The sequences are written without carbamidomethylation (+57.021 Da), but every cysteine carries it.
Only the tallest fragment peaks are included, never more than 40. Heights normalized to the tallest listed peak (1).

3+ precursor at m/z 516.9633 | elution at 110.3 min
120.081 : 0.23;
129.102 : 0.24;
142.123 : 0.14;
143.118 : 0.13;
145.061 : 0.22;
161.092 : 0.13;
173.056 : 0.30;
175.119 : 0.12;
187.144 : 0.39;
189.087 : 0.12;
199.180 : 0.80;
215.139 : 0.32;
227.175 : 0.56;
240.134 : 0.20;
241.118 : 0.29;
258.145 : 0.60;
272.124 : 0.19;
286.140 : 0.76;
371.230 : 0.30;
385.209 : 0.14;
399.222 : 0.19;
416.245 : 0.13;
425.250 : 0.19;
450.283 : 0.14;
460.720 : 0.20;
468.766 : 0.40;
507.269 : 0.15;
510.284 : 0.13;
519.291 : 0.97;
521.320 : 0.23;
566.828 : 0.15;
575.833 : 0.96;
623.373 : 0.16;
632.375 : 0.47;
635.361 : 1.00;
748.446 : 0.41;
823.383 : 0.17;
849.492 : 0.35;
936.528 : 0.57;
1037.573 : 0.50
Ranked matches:
1. (carb)-ELILKYWDKGIK (confidence 30%)
Measured neutral mass: 1547.868 Da
Marked peaks: y8 1037.57, y8²⁺ 519.29, y9²⁺ 575.83, y10²⁺ 632.38, b1 173.06, b2 286.14, b3 399.22, y1-H2O 129.10, y8-H2O²⁺ 510.28, y9-H2O²⁺ 566.83, b5-NH3 623.37, a1 145.06, a2 258.15, a3 371.23, int LI-CO 199.18, int LI 227.18

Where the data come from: The sample comes from Nematostella vectensis. Cleaved with trypsin. MS instrument: Q Exactive | fragmentation: HCD.